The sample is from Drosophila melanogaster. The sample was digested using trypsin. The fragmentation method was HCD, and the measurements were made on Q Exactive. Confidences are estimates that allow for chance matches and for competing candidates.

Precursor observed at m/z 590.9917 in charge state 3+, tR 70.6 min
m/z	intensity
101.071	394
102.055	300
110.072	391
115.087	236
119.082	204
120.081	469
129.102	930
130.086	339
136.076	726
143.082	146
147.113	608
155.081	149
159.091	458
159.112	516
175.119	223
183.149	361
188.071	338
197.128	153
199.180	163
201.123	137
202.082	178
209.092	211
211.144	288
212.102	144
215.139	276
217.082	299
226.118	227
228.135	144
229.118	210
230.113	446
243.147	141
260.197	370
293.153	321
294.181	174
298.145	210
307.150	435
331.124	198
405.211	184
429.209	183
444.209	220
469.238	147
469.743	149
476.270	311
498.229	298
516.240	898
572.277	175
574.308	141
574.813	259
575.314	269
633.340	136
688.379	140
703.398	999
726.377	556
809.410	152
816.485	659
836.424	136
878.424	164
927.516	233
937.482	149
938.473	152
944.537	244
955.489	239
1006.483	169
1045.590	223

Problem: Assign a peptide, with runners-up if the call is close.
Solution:
- NKGESPLTQLLNSEIK, probability 0.99

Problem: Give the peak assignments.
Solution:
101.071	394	Q immonium
102.055	300	E immonium
110.072	391	n/a
115.087	236	n/a
119.082	204	n/a
120.081	469	n/a
129.102	930	y1-H2O
130.086	339	y1-NH3
136.076	726	n/a
143.082	146	n/a
147.113	608	y1
155.081	149	n/a
159.091	458	n/a
159.112	516	n/a
175.119	223	n/a
183.149	361	int PL-CO
188.071	338	n/a
197.128	153	int LT-H2O
199.180	163	n/a
201.123	137	n/a
202.082	178	int NS
209.092	211	n/a
211.144	288	int PL
212.102	144	int TQ-H2O
215.139	276	int LT
217.082	299	int ES
226.118	227	b2-NH3
228.135	144	int LN
229.118	210	n/a
230.113	446	int TQ
243.147	141	b2
260.197	370	y2
293.153	321	n/a
294.181	174	n/a
298.145	210	b6-H2O^2+
307.150	435	b6^2+
331.124	198	int NSE
405.211	184	b8-H2O^2+
429.209	183	b4
444.209	220	int LNSE
469.238	147	b9-H2O^2+
469.743	149	b9-H2O^2+ isotope
476.270	311	y4
498.229	298	b5-H2O
516.240	898	b5
572.277	175	n/a
574.308	141	n/a
574.813	259	n/a
575.314	269	n/a
633.340	136	n/a
688.379	140	n/a
703.398	999	y6
726.377	556	b7
809.410	152	b8-H2O
816.485	659	y7
836.424	136	n/a
878.424	164	n/a
927.516	233	y8-NH3
937.482	149	b9-H2O
938.473	152	n/a
944.537	244	y8
955.489	239	b9
1006.483	169	n/a
1045.590	223	y9

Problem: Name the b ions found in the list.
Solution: b2, b4, b5, b6, b7 and b9.

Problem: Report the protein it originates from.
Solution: STING ER exit protein (Steep1, Q9V412), residues 123 to 138.